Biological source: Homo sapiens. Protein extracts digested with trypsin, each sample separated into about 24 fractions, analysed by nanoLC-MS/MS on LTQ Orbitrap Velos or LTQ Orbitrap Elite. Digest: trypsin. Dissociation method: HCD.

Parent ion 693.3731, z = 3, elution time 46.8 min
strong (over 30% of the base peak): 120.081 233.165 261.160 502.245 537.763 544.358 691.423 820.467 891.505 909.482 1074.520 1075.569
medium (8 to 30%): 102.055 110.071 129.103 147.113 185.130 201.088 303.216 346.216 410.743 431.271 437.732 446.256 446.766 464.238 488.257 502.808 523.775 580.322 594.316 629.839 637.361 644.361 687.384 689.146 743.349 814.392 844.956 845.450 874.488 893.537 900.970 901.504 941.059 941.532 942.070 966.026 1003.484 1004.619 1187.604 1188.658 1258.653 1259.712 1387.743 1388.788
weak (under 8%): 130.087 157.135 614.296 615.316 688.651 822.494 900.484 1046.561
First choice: FLEARQEEALAEFLQRK [99%]
Modified residues: none
Formula: C93H148N26O28
Calculated mass: 2077.0956 Da
Precursor mass error: +0.9 ppm
Matched intensity: 75%
Protein's organism: Homo sapiens
Residues the ladder does not order: A4-E8
Ion assignments:
102.055,immonium E
120.081,immonium F
129.103,y1-H2O
130.087,y1-NH3
147.113,y1
157.135,int(AL-CO)
185.130,int(AL)
201.088,int(EA)
233.165,a2
261.160,b2
303.216,y2
346.216,y5^2
410.743,y6^2
431.271,y3
446.256,y7^2
502.245,b8^2
537.763,b9^2
544.358,y4
594.316,b10^2
691.423,y5
820.467,y6
844.956,y14^2
845.450,y14^2 M+1
874.488,y7-NH3
891.505,y7
900.484,y15-H2O^2
900.970,y15-NH3^2
909.482,y15^2
966.026,y16^2
1003.484,b8
1074.520,b9
1187.604,b10
1258.653,b11